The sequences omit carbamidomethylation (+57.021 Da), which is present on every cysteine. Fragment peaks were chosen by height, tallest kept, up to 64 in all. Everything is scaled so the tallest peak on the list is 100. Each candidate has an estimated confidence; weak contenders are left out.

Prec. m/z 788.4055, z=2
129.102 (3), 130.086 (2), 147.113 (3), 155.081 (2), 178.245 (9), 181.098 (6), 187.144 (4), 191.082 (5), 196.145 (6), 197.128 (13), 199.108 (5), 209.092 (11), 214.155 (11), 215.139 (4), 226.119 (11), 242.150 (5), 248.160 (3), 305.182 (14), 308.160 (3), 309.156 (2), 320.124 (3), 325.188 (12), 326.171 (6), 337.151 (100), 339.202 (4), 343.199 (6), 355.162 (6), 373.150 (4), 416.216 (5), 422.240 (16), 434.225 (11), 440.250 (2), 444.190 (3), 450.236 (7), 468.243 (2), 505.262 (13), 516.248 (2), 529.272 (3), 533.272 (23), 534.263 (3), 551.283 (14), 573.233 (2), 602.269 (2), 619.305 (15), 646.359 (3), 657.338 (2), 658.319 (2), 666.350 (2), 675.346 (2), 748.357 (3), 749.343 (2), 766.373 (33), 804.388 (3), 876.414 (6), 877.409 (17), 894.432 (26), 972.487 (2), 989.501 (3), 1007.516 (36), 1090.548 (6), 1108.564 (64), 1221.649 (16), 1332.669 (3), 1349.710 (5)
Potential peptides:
  EPQITLQFNAEGTK (very high)
Mods: none; Calculated monoisotopic mass: 1574.7940 Da
Marked peaks:
129.102 3 y1-18
130.086 2 y1-17
147.113 3 y1
155.081 2 unknown
178.245 9 unknown
181.098 6 unknown
187.144 4 internal-IT-28
191.082 5 unknown
196.145 6 unknown
197.128 13 internal-IT-18
199.108 5 a2
209.092 11 b2-18
214.155 11 internal-QI-28
215.139 4 internal-IT
226.119 11 internal-PQ
242.150 5 internal-QI
248.160 3 y2
305.182 14 y3
308.160 3 unknown
309.156 2 unknown
320.124 3 unknown
325.188 12 internal-QIT-18
326.171 6 unknown
337.151 100 b3-18
339.202 4 internal-PQI
343.199 6 internal-QIT
355.162 6 b3
373.150 4 unknown
416.216 5 y4-18
422.240 16 unknown
434.225 11 y4
440.250 2 a4
444.190 3 unknown
450.236 7 b4-18
468.243 2 b4
505.262 13 y5
516.248 2 unknown
529.272 3 unknown
533.272 23 unknown
534.263 3 unknown
551.283 14 b5-18
573.233 2 unknown
602.269 2 unknown
619.305 15 y6
646.359 3 unknown
657.338 2 unknown
658.319 2 unknown
666.350 2 y12-18(2+)
675.346 2 unknown
748.357 3 y7-18
749.343 2 y7-17
766.373 33 y7
804.388 3 unknown
876.414 6 y8-18
877.409 17 y8-17
894.432 26 y8
972.487 2 unknown
989.501 3 y9-18
1007.516 36 y9
1090.548 6 y10-18
1108.564 64 y10
1221.649 16 y11
1332.669 3 y12-17
1349.710 5 y12

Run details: Organism(s): Moorella thermoacetica ATCC 39073. Sample conditions: strain: ATCC 39073. Enzyme used for proteolysis: trypsin. The measurements used Orbitrap Fusion Lumos as the mass spectrometer and HCD for fragmentation.